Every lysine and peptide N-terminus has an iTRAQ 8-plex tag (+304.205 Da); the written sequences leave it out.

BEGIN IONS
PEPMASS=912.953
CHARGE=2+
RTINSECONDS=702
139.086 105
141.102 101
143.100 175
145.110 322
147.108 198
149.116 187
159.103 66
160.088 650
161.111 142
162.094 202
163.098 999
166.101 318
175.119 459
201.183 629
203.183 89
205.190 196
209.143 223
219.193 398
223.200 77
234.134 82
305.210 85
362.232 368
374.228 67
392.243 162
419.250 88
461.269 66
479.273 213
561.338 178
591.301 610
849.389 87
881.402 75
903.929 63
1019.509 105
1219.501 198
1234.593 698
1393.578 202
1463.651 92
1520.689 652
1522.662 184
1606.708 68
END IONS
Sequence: GGGDGSASGAGGEVSTVR
Posterior probability: 90%
Elemental formula: C65[13C]7H121N24[15N]O30 | Calculated mass: 1823.8916 Da | Share of listed intensity explained: 28% | Bond coverage: 6 of 17 | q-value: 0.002 | Observed mass: 1823.891 Da
Matched peaks:
| m/z | ion |
|---|---|
| 175.119 | y1 |
| 561.338 | y5 |
| 1019.509 | y11 |
| 1234.593 | y14 |
| 1463.651 | y17 |
| 362.232 | b1 |
| 419.250 | b2 |
| 591.301 | b4 |
| 903.929 | parent-H2O^2 |
| 305.210 | intact tag |

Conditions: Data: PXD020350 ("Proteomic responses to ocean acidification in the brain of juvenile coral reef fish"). The biological material was derived from Acanthochromis polyacanthus. Sample details: material: whole brain; time: juvenile, 5 weeks old; extract: protein, tryptic peptides, SCX fractionated; mixed channels: control and elevated CO2 (short-term, long-term, inter-generational) for sensitive and tolerant parental phenotypes. Protease: trypsin. Spectrometer: Q Exactive HF.